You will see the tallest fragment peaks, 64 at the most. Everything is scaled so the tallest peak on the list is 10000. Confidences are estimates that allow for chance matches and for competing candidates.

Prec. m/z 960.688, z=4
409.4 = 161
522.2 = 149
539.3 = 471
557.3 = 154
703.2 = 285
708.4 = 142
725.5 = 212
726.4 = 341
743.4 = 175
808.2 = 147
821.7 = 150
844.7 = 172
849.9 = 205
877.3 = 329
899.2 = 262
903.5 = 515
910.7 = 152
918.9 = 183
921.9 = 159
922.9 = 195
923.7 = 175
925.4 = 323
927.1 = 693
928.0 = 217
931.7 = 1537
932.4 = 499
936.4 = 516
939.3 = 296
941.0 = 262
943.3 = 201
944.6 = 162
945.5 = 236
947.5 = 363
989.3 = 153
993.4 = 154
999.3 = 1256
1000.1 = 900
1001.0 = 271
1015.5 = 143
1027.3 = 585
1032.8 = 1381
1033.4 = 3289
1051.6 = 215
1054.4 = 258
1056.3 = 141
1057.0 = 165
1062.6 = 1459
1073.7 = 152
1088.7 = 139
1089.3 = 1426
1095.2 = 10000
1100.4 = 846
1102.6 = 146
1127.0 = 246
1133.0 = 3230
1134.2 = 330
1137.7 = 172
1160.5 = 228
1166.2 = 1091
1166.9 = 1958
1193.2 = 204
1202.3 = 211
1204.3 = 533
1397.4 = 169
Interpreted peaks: y17^2+ 941.0, y19^3+ +PE 703.2, y21^2+ +ES[+79.9663] 1202.3, y26^3+ 999.3, y28^3+ +WT 1095.2, y29^3+ +L 1133.0, y30^3+ +T 1166.2, y8-18 925.4, y28-98^3+ 1062.6, b5-18 539.3, b6-18 725.5, a8 903.5, b28-98^3+ or y27^3+ 1032.8
Best candidate: DNLTLWTSDM[+15.9949]QDES[+79.9663]PEEIKEAAAPKPAEEQKEI as its M+1 isotope
How sure: 85%
Modifications: oxidation on M10 and phosphorylation on S14
Chemical formula: C160H253N40O65PS
Share of listed intensity explained: 50%
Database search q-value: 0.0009
Order not fixed by the main ion series: D1-L3, W6-T7, S8-D12, E13-S14, P15-E16, E17-I33

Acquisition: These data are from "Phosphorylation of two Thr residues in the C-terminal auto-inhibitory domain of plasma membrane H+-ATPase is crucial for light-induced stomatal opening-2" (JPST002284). The origin of the sample is Arabidopsis thaliana. The digestion used trypsin. Instrument = LTQ Orbitrap. Fragment tolerance: 0.5 m/z.